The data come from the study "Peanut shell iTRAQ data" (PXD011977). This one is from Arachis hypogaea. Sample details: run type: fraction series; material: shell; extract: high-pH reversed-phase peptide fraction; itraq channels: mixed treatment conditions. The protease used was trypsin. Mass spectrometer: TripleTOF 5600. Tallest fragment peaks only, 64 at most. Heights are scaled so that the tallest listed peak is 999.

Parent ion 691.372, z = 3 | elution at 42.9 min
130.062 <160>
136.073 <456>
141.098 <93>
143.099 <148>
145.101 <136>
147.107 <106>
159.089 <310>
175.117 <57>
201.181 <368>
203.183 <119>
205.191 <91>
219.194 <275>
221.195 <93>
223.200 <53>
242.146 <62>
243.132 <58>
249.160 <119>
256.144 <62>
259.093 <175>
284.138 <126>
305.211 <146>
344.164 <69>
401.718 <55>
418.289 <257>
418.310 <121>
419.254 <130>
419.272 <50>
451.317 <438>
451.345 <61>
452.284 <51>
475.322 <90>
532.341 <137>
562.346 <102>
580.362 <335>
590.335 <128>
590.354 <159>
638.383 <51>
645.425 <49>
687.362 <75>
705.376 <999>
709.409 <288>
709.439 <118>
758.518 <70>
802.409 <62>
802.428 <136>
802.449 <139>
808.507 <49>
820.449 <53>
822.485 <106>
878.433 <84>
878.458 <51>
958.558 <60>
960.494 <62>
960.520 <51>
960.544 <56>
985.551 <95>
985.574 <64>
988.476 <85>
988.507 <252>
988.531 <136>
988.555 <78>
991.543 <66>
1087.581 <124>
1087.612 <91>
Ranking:
- [+304.2054]-LGDDPWVYLEEK[+304.2054] [0.99]
Chemical formula: C82[13C]14H146N20[15N]2O28
Bond coverage: 11 of 11
Neutral mass: 2071.094 Da
Stretches of unproven order: none
Labelled peaks: y1 451.317 | y2 580.362 | y3 709.409 | y4 822.485 | y5 985.551 | b1 418.289 | b2 475.322 | b3 590.354 | b4 705.376 | b5 802.428 | b6 988.507 | b7 1087.581 | b4-H2O 687.362 | a3 562.346 | int(PW-CO) 256.144 | int(EE) 259.093 | int(PW) 284.138 | imm(Y) 136.073 | imm(W) 159.089